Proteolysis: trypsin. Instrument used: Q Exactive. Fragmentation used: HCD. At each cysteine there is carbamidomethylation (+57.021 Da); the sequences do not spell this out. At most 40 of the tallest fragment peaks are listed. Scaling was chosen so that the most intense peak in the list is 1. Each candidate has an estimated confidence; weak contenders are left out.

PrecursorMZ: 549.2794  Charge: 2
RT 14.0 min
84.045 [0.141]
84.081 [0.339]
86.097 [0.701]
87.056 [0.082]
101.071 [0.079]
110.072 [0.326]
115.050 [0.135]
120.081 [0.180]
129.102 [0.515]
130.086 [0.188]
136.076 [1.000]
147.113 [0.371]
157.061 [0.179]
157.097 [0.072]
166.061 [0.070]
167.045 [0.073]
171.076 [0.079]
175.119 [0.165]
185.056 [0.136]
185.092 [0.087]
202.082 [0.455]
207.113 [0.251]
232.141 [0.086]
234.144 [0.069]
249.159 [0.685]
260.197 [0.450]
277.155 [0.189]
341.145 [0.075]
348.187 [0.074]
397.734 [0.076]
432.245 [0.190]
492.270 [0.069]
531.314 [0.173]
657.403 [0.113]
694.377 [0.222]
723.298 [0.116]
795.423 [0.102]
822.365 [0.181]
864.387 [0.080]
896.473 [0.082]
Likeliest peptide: SNTTYVGDLK, high, 99%
Modified residues: none
Mass error: +3.8 ppm
Intensity explained: 59%
Bonds covered: 7 of 9
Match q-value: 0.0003
Precursor neutral mass: 1096.544 Da
Labelled peaks: 84.081 -> imm(K-NH3), 86.097 -> imm(L/I), 87.056 -> imm(N), 129.102 -> y1-H2O, 130.086 -> y1-NH3, 136.076 -> imm(Y), 147.113 -> y1, 157.097 -> internal VG, 185.056 -> b2-NH3, 202.082 -> b2, 260.197 -> y2, 432.245 -> y4, 531.314 -> y5, 694.377 -> y6, 795.423 -> y7, 896.473 -> y8